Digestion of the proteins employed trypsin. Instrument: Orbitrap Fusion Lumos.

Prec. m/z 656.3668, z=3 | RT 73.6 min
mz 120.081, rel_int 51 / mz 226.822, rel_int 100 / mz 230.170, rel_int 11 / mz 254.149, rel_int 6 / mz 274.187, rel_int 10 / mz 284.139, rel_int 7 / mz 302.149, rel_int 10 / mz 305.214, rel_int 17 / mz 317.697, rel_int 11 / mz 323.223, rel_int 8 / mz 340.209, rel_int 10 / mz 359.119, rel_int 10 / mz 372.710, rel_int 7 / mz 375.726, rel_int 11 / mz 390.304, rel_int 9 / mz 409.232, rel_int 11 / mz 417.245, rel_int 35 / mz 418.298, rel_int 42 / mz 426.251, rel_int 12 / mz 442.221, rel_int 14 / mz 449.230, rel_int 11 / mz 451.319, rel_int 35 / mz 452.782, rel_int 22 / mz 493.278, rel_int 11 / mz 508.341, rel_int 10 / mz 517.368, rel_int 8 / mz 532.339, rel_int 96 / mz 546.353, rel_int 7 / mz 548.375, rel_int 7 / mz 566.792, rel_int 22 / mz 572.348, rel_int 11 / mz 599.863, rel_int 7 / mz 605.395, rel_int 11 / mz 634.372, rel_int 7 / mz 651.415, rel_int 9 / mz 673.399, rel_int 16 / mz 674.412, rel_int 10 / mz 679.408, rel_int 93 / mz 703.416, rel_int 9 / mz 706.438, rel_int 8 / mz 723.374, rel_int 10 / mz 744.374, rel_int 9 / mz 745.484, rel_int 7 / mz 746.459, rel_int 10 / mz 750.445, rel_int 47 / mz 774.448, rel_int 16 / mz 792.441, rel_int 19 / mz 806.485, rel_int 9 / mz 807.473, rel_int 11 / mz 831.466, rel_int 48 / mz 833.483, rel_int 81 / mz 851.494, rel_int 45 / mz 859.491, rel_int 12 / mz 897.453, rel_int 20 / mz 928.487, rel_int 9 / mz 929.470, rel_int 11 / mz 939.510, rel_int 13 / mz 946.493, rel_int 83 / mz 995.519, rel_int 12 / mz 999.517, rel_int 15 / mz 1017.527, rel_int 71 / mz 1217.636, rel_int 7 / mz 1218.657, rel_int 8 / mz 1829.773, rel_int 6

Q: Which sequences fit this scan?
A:
1. (tmtpro)-INFATVAN(deam)GTTQGLVR (confident, 99%)

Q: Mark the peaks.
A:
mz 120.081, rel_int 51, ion imm F / mz 226.822, rel_int 100, ion unassigned / mz 230.170, rel_int 11, ion unassigned / mz 254.149, rel_int 6, ion unassigned / mz 274.187, rel_int 10, ion y2 / mz 284.139, rel_int 7, ion unassigned / mz 302.149, rel_int 10, ion unassigned / mz 305.214, rel_int 17, ion whole tag / mz 317.697, rel_int 11, ion unassigned / mz 323.223, rel_int 8, ion unassigned / mz 340.209, rel_int 10, ion unassigned / mz 359.119, rel_int 10, ion unassigned / mz 372.710, rel_int 7, ion unassigned / mz 375.726, rel_int 11, ion unassigned / mz 390.304, rel_int 9, ion a1 / mz 409.232, rel_int 11, ion unassigned / mz 417.245, rel_int 35, ion unassigned / mz 418.298, rel_int 42, ion b1 / mz 426.251, rel_int 12, ion unassigned / mz 442.221, rel_int 14, ion unassigned / mz 449.230, rel_int 11, ion unassigned / mz 451.319, rel_int 35, ion unassigned / mz 452.782, rel_int 22, ion unassigned / mz 493.278, rel_int 11, ion unassigned / mz 508.341, rel_int 10, ion unassigned / mz 517.368, rel_int 8, ion unassigned / mz 532.339, rel_int 96, ion b2 / mz 546.353, rel_int 7, ion unassigned / mz 548.375, rel_int 7, ion unassigned / mz 566.792, rel_int 22, ion unassigned / mz 572.348, rel_int 11, ion y5 / mz 599.863, rel_int 7, ion unassigned / mz 605.395, rel_int 11, ion unassigned / mz 634.372, rel_int 7, ion unassigned / mz 651.415, rel_int 9, ion a3 / mz 673.399, rel_int 16, ion y6 / mz 674.412, rel_int 10, ion unassigned / mz 679.408, rel_int 93, ion b3 / mz 703.416, rel_int 9, ion unassigned / mz 706.438, rel_int 8, ion unassigned / mz 723.374, rel_int 10, ion unassigned / mz 744.374, rel_int 9, ion unassigned / mz 745.484, rel_int 7, ion unassigned / mz 746.459, rel_int 10, ion unassigned / mz 750.445, rel_int 47, ion b4 / mz 774.448, rel_int 16, ion y7 / mz 792.441, rel_int 19, ion unassigned / mz 806.485, rel_int 9, ion unassigned / mz 807.473, rel_int 11, ion unassigned / mz 831.466, rel_int 48, ion y8 / mz 833.483, rel_int 81, ion b5-H2O / mz 851.494, rel_int 45, ion b5 / mz 859.491, rel_int 12, ion unassigned / mz 897.453, rel_int 20, ion unassigned / mz 928.487, rel_int 9, ion y9-H2O / mz 929.470, rel_int 11, ion y9-NH3 / mz 939.510, rel_int 13, ion unassigned / mz 946.493, rel_int 83, ion y9 / mz 995.519, rel_int 12, ion unassigned / mz 999.517, rel_int 15, ion y10-H2O / mz 1017.527, rel_int 71, ion y10 / mz 1217.636, rel_int 7, ion y12 / mz 1218.657, rel_int 8, ion unassigned / mz 1829.773, rel_int 6, ion unassigned

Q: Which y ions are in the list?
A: y2, y5, y6, y7, y8, y9, y10 and y12.

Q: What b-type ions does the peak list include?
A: b1, b2, b3, b4 and b5.